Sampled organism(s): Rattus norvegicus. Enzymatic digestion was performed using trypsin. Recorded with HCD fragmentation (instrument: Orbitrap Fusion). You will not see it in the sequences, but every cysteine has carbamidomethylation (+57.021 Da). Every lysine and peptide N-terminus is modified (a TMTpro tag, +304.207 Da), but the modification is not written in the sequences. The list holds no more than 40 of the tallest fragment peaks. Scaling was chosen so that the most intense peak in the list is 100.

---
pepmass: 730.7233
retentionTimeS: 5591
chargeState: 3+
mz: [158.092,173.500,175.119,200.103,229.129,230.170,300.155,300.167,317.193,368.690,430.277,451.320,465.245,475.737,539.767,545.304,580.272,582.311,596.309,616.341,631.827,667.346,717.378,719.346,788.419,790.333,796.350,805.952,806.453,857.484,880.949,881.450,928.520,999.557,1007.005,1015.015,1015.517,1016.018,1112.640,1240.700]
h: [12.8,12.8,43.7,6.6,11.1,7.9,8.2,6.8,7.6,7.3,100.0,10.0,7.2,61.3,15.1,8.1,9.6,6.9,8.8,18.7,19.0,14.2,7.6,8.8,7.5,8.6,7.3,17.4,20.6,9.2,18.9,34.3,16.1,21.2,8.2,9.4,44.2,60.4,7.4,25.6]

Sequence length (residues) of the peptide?
The peptide is 17 residues long.

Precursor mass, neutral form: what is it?
The calculation (m/z − 1.00728) × 3 returns 2189.148 Da.

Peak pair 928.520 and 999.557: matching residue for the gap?
Gap: 71.037 | Match: alanine (A) | Residue mass: 71.037

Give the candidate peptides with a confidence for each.
CDRVDQLAAQLADLAAR (confidence 0.99)

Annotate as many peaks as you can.
- 158.092: y1-NH3+
- 175.119: y1+
- 200.103: int AQ
- 229.129: y2-NH3+
- 300.155: int LAD
- 300.167: y3-NH3+
- 317.193: y3+
- 368.690: b3++
- 430.277: y4+
- 465.245: b1+
- 475.737: b5++
- 539.767: b6++
- 545.304: y5+
- 580.272: b2+
- 596.309: b7++
- 616.341: y6+
- 631.827: b8++
- 667.346: b9++
- 719.346: b3-NH3+
- 805.952: y15++
- 806.453: y15++ isotope
- 857.484: y8+
- 880.949: b13++
- 881.450: b13++ isotope
- 928.520: y9+
- 999.557: y10+
- 1112.640: y11+
- 1240.700: y12+

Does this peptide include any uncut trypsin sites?
Count: 1. Location: after R3.

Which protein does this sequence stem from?
Vinculin (Vcl, P85972), residues 545 to 561.

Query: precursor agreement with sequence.
The expected m/z is 730.7255, making the error -3.0 ppm.